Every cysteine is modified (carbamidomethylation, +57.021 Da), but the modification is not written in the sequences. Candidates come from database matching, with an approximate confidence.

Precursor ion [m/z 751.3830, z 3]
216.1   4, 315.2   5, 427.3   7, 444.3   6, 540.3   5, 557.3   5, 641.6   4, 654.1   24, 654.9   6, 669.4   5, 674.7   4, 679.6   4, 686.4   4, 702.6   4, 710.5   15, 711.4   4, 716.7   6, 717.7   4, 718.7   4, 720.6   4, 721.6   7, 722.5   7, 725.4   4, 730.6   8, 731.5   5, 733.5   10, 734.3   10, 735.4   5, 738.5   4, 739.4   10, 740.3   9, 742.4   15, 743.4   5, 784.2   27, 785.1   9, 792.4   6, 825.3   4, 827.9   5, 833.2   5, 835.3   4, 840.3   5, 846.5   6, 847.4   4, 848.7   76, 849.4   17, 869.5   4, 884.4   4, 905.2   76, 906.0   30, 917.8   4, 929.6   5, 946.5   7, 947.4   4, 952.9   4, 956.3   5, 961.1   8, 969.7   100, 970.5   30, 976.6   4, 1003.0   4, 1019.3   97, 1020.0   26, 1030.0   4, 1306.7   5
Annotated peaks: 846.5 [y7], 1306.7 [y11], 654.1 [y11^2+], 710.5 [y12^2+], 784.2 [y13^2+], 848.7 [y14^2+], 905.2 [y15^2+], 969.7 [y16^2+], 1019.3 [y17^2+], 216.1 [b2], 315.2 [b3], 444.3 [b4], 557.3 [b5], 686.4 [b6], 946.5 [b8], 540.3 [b5-17], 847.4 [y7 13C]
Peptide call: TNVEIEFLPVYTPSEEEKK
Probability: 0.99
Calculated mass: 2251.1260 Da
Bond coverage: 8 of 18
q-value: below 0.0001
Observed mass: 2251.127 Da
Order not fixed by the main ion series: T1-N2, P9-T12, P13-K19

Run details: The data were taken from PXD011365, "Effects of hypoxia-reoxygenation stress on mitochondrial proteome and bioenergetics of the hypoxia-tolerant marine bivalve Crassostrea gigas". Organism(s): Magallana gigas. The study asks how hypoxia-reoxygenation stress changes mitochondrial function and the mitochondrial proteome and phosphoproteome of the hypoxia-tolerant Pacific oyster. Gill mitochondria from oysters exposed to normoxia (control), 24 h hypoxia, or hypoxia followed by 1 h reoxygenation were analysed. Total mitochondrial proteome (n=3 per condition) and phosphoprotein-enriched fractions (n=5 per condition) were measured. Sample details: material: gill mitochondria; extract: phosphoprotein-enriched mitochondrial proteins. Digestion was done with trypsin. Frag. method: CID. Fragment masses are of low resolution, good to about 0.5 m/z.